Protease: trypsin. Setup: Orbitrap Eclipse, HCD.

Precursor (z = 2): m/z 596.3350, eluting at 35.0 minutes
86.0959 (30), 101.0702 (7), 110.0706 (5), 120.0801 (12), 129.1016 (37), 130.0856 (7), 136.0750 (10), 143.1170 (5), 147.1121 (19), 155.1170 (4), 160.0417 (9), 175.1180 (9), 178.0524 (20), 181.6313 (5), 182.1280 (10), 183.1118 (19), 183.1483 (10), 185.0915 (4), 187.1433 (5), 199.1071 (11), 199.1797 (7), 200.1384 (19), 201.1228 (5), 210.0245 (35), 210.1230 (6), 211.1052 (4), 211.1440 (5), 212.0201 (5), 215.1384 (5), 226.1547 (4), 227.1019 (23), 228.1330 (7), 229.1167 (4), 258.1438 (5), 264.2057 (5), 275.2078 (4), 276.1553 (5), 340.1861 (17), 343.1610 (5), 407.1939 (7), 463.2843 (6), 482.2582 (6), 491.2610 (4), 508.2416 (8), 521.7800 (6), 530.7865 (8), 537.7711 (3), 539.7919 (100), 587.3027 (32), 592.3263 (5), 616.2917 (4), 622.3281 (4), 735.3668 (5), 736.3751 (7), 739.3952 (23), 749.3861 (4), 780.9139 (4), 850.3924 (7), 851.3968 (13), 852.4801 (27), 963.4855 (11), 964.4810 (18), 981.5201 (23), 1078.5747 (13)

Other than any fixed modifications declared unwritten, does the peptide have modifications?
The answer is no.

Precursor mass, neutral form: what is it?
(m/z − 1.00728) × 2 = 1190.655 Da.

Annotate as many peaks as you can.
147.1121 [y1 +K]; 275.2078 [y2 +K]; 463.2843 [y4 +TS]; 592.3263 [y5 +E]; 739.3952 [y6 +F]; 852.4801 [y7 +L]; 981.5201 [y8 +E]; 491.2610 [y8(2+)]; 1078.5747 [y9 +P]; 539.7919 [y9(2+)]; 211.1440 [b2 +LP]; 340.1861 [b3 +E]; 129.1016 [y1-18]; 130.0856 [y1-17]; 482.2582 [y8-18(2+)]; 530.7865 [y9-18(2+)]; 183.1483 [a2]; 199.1071 [internal PE-28]; 227.1019 [internal PE]; 616.2917 [internal PELFE]; 86.0959 [imm. L/I]; 120.0801 [imm. F]

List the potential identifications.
{"LPELFETSKK": 0.99}
Probable second peptide in the scan: QVLDNLTMEK, 2+, precursor 595.81. Ions: 228.1330 [b2]; 276.1553 [y2]; 407.1939 [y3]; 508.2416 [y4]; 735.3668 [y6]; 850.3924 [y7]